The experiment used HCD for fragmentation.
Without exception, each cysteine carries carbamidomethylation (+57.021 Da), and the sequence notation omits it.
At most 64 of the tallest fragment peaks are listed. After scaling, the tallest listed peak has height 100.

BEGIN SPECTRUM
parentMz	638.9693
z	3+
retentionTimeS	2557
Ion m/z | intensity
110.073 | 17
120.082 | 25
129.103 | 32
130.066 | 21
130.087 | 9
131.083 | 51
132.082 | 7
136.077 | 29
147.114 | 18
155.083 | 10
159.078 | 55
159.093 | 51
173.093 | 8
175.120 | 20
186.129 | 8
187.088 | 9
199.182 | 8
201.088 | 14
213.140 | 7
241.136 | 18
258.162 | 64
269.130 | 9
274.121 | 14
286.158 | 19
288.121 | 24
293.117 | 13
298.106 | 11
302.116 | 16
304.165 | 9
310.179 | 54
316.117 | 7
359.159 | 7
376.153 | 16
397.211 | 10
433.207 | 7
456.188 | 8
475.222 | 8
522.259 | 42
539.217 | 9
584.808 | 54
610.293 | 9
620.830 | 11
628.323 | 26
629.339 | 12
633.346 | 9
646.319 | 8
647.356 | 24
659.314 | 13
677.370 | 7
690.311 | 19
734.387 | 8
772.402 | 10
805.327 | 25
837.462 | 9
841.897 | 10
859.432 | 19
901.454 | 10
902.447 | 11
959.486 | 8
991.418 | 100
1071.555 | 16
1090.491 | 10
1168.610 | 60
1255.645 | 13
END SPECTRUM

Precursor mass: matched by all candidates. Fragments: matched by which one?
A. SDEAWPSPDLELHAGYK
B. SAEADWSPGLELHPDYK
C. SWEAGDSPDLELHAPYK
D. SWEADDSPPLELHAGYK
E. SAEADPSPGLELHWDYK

SAEADWSPGLELHPDYK, labeled B.

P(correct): 99%
Marked peaks: {"y1": 147.114, "y2": 310.179, "y4": 522.259, "y5": 659.314, "y6": 772.402, "y7": 901.454, "y9": 1071.555, "y10": 1168.610, "y10 2+": 584.808, "y11": 1255.645, "y11 2+": 628.323, "b2": 159.078, "b3": 288.121, "b4": 359.159, "y1-H2O": 129.103, "y1-NH3": 130.087, "a2": 131.083, "int. PG": 155.083, "int. AE-CO": 173.093, "int. AE": 201.088, "int. WS": 274.121, "int. EAD-H2O": 298.106, "int. DW": 302.116, "int. EAD": 316.117, "int. PDY": 376.153, "int. PGLE": 397.211, "int. PGLELH": 647.356, "H immonium": 110.073, "Y immonium": 136.077, "W immonium": 159.093}